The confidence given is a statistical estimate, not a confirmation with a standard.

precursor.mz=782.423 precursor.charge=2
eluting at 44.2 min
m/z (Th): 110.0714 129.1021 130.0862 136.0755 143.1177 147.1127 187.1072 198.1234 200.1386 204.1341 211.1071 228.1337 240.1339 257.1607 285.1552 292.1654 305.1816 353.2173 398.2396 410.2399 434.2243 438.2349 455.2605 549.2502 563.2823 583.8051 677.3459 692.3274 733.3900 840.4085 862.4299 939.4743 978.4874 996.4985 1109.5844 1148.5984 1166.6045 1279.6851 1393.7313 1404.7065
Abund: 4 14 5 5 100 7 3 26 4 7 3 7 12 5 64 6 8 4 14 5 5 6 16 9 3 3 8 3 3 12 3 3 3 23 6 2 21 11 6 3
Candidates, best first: {"[Carbamidomethyl]-INLGIGVYKDETGK": 0.90}
PTMs: carbamidomethylation on the N-terminus; Theoretical neutral mass: 1562.8304 Da; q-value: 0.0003; Taxon: Escherichia coli; Neutral mass: 1562.831 Da; Stretches of unproven order: none
Assignments: 147.1127 is y1 | 204.1341 is y2 | 305.1816 is y3 | 434.2243 is y4 | 549.2502 is y5 | 677.3459 is y6 | 840.4085 is y7 | 939.4743 is y8 | 996.4985 is y9 | 1109.5844 is y10 | 1166.6045 is y11 | 583.8051 is y11^2+ | 1279.6851 is y12 | 1393.7313 is y13 | 285.1552 is b2 | 398.2396 is b3 | 455.2605 is b4 | 129.1021 is y1-H2O | 130.0862 is y1-NH3 | 187.1072 is y2-NH3 | 978.4874 is y9-H2O | 1148.5984 is y11-H2O | 438.2349 is b4-NH3 | 143.1177 is a1 | 257.1607 is a2 | 200.1386 is int. NL-CO | 228.1337 is int. NL | 292.1654 is int. YK | 136.0755 is immonium Y

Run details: Species: Escherichia coli. Digestion was done with trypsin. Setup: Q Exactive, HCD.